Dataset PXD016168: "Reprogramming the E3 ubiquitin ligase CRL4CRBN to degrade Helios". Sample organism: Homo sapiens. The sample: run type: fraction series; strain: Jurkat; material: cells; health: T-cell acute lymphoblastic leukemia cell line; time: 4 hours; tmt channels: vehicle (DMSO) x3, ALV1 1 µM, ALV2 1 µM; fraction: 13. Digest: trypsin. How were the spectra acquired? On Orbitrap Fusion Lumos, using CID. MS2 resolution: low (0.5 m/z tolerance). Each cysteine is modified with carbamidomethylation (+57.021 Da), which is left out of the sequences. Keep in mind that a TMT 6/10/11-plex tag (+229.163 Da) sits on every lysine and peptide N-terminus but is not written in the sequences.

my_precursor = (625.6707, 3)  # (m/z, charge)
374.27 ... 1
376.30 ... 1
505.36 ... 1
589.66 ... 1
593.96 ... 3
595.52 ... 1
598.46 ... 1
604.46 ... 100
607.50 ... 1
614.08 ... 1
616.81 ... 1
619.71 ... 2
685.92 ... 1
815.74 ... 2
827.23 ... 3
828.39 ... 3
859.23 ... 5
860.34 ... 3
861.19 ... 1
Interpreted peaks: none
Proposed sequence: CKPM[Oxidation]SYEEK [90%]
Chemical formula: C73[13C]12H138N15[15N]3O24S2
Monoisotopic mass: 1873.9886 Da
Mass error: +0.9 ppm
Explained intensity: 0%
Cleavages seen: 0 of 8
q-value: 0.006
Observed mass: 1873.990 Da
Residues the ladder does not order: C1-K9